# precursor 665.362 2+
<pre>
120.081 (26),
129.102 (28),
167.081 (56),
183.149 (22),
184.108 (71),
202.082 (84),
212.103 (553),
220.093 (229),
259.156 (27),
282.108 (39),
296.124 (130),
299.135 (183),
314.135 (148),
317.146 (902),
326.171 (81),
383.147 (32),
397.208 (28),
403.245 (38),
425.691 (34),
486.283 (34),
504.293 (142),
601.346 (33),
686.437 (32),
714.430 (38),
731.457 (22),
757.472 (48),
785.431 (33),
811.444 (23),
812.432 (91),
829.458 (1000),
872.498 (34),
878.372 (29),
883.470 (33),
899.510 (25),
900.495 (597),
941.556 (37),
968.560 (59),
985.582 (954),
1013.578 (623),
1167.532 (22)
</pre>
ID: RFVTPIDALPNS
Chance of being right: 99%
Modified residues: none
Elemental formula: C60H96N16O18
Calculated mass: 1328.7089 Da
Share of listed intensity explained: 88%
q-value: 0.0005
From protein: Transcription initiation factor IIB (ttb-1, O16991)
Protein positions: 295-306
Protein's organism: Caenorhabditis elegans
Neutral mass: 1328.709 Da
Order not shown by the fragments: R1-V3, N11-S12
Peak identities: y2+ (220.093), y3+ (317.146), b3+ (403.245), b4+ (504.293), b5+ (601.346), b6+ (714.430), b7+ (829.458), b8+ (900.495), b9+ (1013.578), y2-H2O+ (202.082), y3-H2O+ (299.135), b4-H2O+ (486.283), b7-H2O+ (811.444), b7-NH3+ (812.432), b8-NH3+ (883.470), a6+ (686.437), a8+ (872.498), a9+ (985.582), internal-PN-CO (184.108), internal-PN (212.103), internal-PID (326.171), internal-PIDA (397.208), F immonium (120.081)

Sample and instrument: The biological source of the sample is Caenorhabditis elegans. Sample conditions: strain: syp-4::ha(ie29); gfp::cosa-1(meIs8); genotype: HA-tagged SYP-4, GFP-tagged COSA-1; material: meiotic nuclei from germline; time: young adult (48 hours after L1); medium: peptone-enriched nematode growth medium with E. coli OP50; treatment: bait: anti-HA antibody (SYP-4::HA); extract: anti-HA immunoprecipitation, in-gel digestion. enzyme=chymotrypsin.